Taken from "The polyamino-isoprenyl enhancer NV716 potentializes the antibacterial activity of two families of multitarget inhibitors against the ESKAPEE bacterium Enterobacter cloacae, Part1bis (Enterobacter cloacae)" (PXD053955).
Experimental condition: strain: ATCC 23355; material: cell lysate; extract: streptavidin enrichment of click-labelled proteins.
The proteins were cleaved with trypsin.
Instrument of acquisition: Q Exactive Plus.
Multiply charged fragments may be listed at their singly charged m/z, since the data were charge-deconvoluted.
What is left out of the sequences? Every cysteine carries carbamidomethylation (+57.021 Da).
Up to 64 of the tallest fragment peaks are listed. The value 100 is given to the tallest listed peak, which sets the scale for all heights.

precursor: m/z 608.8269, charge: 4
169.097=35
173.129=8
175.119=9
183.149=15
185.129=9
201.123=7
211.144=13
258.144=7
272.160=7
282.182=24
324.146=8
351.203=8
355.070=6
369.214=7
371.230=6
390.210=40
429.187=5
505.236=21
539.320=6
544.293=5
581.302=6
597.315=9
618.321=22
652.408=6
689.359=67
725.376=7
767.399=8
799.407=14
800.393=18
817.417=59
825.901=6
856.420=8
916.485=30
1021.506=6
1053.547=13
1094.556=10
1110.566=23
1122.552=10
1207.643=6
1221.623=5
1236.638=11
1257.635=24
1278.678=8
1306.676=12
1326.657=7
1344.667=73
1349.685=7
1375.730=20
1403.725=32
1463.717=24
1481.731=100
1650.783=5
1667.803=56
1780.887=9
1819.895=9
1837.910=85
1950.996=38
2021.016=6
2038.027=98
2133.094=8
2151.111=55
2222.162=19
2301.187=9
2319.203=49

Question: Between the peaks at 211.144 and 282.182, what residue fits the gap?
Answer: Observed difference: 71.038. Matching residue: alanine (A). Residue mass: 71.037.

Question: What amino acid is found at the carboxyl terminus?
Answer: Arginine (R)

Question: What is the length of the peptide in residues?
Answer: Residues: 22.

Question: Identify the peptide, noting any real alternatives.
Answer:
  LPALSLGLWHSFGHVQALDSQR	0.99

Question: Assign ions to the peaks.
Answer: internal PA (169.10) | internal LS-CO (173.13) | y1 (175.12) | a2 (183.15) | internal AL (185.13) | internal LS (201.12) | b2 (211.14) | internal SLG (258.14) | internal ALS (272.16) | b3 (282.18) | internal WH (324.15) | internal PALS (369.21) | internal LSLG (371.23) | y3 (390.21) | internal HSFG (429.19) | y4 (505.24) | internal PALSLG (539.32) | y5 (618.32) | b7 (652.41) | y6 (689.36) | y7-H2O (799.41) | y7-NH3 (800.39) | y7 (817.42) | y14-NH3++ (825.90) | y8 (916.49) | y9 (1053.55) | y10 (1110.57) | y11 (1257.64) | y12-H2O (1326.66) | y12 (1344.67) | y13-H2O (1463.72) | y13 (1481.73) | y14-NH3 (1650.78) | y14 (1667.80) | y15 (1780.89) | y16-H2O (1819.90) | y16 (1837.91) | y17 (1951.00) | y18-NH3 (2021.02) | y18 (2038.03) | y19-H2O (2133.09) | y19 (2151.11) | y20 (2222.16) | y21-H2O (2301.19) | y21 (2319.20)

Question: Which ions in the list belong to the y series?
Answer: y1, y3, y4, y5, y6, y7, y8, y9, y10, y11, y12, y13, y14, y15, y16, y17, y18, y19, y20 and y21.

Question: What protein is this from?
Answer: Aldo/keto reductase (HWQ14_08755, A0A7H8UCX8), residues 25 to 46.

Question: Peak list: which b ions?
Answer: b2, b3 and b7.

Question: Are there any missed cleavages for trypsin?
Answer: No.